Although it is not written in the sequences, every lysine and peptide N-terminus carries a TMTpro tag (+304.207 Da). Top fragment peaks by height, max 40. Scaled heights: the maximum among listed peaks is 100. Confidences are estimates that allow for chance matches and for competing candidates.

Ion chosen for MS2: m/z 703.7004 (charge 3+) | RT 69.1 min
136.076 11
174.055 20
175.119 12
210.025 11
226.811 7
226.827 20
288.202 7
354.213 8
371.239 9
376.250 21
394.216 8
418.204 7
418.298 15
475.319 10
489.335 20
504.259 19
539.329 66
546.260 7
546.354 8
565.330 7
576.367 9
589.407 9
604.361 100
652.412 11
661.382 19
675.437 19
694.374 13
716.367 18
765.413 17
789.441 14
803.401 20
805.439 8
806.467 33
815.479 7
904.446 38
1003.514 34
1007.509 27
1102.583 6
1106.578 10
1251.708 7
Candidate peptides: {"AIGDQW(diox)VVTSGLQAGDR": "90%"}
Formula: C84[13C]7H146N24[15N]2O31
Calculated mass: 2108.0823 Da
Precursor error: -1.4 ppm
Bonds covered: 13 of 16
Order taken from the database: G11-L12, A14-D16
Fragment annotation: 175.119 [y(1)], 376.250 [b(1)], 418.204 [y(4)], 489.335 [b(2)], 546.260 [y(5)], 546.354 [b(3)], 661.382 [b(4)], 716.367 [y(7)], 789.441 [b(5)], 803.401 [y(8)], 904.446 [y(9)], 1003.514 [y(10)], 1007.509 [b(6)], 1102.583 [y(11)], 1106.578 [b(7)]

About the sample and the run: Peptides were generated by digestion with trypsin. Spectra were acquired on Orbitrap Fusion Lumos.